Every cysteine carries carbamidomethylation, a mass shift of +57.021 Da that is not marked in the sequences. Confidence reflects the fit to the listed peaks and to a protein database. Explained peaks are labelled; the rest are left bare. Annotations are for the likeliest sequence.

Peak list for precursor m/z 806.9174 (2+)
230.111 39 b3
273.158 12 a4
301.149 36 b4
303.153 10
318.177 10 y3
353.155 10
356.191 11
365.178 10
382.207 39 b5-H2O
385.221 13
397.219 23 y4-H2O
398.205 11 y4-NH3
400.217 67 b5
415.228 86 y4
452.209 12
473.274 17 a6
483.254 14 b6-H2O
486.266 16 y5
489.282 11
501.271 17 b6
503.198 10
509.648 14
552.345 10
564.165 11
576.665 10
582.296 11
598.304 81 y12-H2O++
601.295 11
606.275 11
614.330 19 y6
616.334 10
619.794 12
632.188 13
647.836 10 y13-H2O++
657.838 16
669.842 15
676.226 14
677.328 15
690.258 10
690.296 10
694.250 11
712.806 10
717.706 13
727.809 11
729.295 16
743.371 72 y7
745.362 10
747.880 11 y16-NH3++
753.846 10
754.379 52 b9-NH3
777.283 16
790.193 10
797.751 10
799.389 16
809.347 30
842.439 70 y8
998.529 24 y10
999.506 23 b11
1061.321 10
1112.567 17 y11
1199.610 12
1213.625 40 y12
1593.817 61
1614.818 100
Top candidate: TAGAVTNGVVEQAPNGK
Posterior probability: 99%
Molecular formula: C67H113N21O25; Mass error: -0.9 ppm; Explained intensity: 56%; Bonds covered: 11 of 16; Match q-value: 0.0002; Taxon: Caulobacter vibrioides; Neutral mass: 1611.820 Da; Peptide ends: one end was not made by the enzyme; Order not fixed by the main ion series: T1-G3, G8-V9, N15-K17

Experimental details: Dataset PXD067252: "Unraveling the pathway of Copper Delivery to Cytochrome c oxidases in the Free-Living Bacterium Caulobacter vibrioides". The origin of the sample is Caulobacter vibrioides NA1000. Sample conditions: strain: NA1000; material: whole cells. Proteolysis: trypsin. Mass spectrometer: timsTOF Pro.